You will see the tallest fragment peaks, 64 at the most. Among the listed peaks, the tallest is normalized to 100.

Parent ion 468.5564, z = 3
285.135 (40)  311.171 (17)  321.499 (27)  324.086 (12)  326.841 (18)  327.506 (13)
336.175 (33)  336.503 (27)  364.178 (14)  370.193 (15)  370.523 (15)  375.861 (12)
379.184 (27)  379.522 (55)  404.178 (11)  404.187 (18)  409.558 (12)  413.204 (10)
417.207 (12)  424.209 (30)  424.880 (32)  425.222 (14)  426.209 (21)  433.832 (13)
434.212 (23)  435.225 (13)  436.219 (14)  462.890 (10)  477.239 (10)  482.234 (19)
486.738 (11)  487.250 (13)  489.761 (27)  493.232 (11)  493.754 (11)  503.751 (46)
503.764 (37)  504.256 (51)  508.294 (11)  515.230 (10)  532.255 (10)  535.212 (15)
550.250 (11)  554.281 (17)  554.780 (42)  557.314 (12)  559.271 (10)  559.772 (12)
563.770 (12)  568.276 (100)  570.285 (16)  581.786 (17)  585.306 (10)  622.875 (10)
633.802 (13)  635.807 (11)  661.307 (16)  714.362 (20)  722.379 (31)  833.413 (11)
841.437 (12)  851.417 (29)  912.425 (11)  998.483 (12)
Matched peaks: y4 at 535.212, y10++ at 633.802, b2 +HF at 285.135, b4 +HA at 493.232, b5++ +K at 311.171, b7++ +FT at 435.225, b8++ +H at 503.751, b9++ +E at 568.276, b3-H2O at 404.187, b7-H2O at 851.417, b9-H2O++ at 559.271, b9-NH3++ at 559.772, internal FTHE at 515.230, b8++ iso1 at 504.256
Peptide: HFHAKFTHEYS
Match probability: 99%
Competing matches: none in contention
Modifications: none | Mass error: +3.9 ppm | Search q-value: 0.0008 | Protein: Alanine aminotransferase 1 (Gpt, Q8QZR5) | Protein positions: 486-496 | Observed mass: 1402.647 Da | Order taken from the database: H3-A4, F6-T7, Y10-S11

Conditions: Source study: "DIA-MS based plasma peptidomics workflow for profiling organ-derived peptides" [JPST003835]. Derived from Mus musculus. Experimental condition: material: liver; extract: endogenous peptide extract. The peptides went into the measurement without being digested by a protease. Instrument | timsTOF HT.